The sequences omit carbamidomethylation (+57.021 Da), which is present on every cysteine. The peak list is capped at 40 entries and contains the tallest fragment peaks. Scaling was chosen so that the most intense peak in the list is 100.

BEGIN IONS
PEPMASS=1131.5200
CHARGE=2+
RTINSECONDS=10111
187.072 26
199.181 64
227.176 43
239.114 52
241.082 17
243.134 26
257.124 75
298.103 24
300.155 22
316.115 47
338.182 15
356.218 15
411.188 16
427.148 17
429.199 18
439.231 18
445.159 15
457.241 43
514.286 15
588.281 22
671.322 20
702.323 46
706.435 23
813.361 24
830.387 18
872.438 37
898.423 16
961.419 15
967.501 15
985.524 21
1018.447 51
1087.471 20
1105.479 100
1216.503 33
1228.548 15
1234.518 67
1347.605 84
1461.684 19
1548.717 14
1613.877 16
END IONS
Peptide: LLEGEESR[Deamidated]LESGMQNMSIHT
Estimated confidence: confident
Mods: citrullination on R8; Formula: C92H152N26O36S2; Theoretical neutral mass: 2261.0304 Da; Intensity explained: 82%; Protein: Keratin, type II cytoskeletal 8 (KRT8, P05787); Residues: 394-413; Organism: Homo sapiens; Observed mass: 2261.025 Da
Assigned peaks: y2 = 257.124 | y4 = 457.241 | y5 = 588.281 | y6 = 702.323 | y7 = 830.387 | y8 = 961.419 | y9 = 1018.447 | y10 = 1105.479 | y11 = 1234.518 | y12 = 1347.605 | b2 = 227.176 | b3 = 356.218 | b6 = 671.322 | y2-H2O = 239.114 | y4-H2O = 439.231 | y7-NH3 = 813.361 | y10-H2O = 1087.471 | y11-H2O = 1216.503 | b8-NH3 = 898.423 | a2 = 199.181 | internal-EG = 187.072 | internal-LE = 243.134 | internal-EGE-H2O = 298.103 | internal-LEG = 300.155 | internal-EGE = 316.115 | internal-SIH = 338.182 | internal-LEGE = 429.199 | internal-EGEE = 445.159

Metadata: The sample derives from Homo sapiens. Conditions of this sample: material: colon mucosa biopsy (sigmoid); clinical group: ulcerative colitis (non-inflamed tissue); method: nanoLC C18, Q Exactive Plus, positive DDA, label-free. How were the ions fragmented? By HCD.